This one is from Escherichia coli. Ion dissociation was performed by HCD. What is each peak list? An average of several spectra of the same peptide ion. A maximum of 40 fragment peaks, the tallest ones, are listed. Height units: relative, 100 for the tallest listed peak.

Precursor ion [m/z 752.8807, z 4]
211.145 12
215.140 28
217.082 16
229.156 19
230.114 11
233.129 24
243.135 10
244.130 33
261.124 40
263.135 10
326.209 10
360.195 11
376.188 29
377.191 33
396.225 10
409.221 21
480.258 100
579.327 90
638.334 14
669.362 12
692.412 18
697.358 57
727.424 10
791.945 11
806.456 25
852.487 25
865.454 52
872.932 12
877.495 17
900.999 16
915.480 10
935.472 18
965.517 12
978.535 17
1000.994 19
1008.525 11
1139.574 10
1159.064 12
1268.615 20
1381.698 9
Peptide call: KYEYIPALNATPEHIEMMANLVAAYR
Chance of being right: 99%
Alternatives: -
Chemical formula: C136H210N34O39S2 | From protein: Ferrochelatase (hemH, P23871) | Protein's organism: Escherichia coli
Ion assignments: [(211.145, "int(IP)"), (215.140, "int(IE-28)"), (243.135, "int(IE)"), (396.225, "int(PALN)"), (409.221, "y3"), (480.258, "y4"), (579.327, "y5"), (669.362, "a5"), (692.412, "y6"), (697.358, "b5"), (806.456, "y7"), (865.454, "b7"), (872.932, "y15^2+"), (877.495, "y8"), (935.472, "b16^2+"), (978.535, "b8"), (1000.994, "b17^2+"), (1008.525, "y9"), (1139.574, "y10"), (1159.064, "b20^2+"), (1268.615, "y11"), (1381.698, "y12")]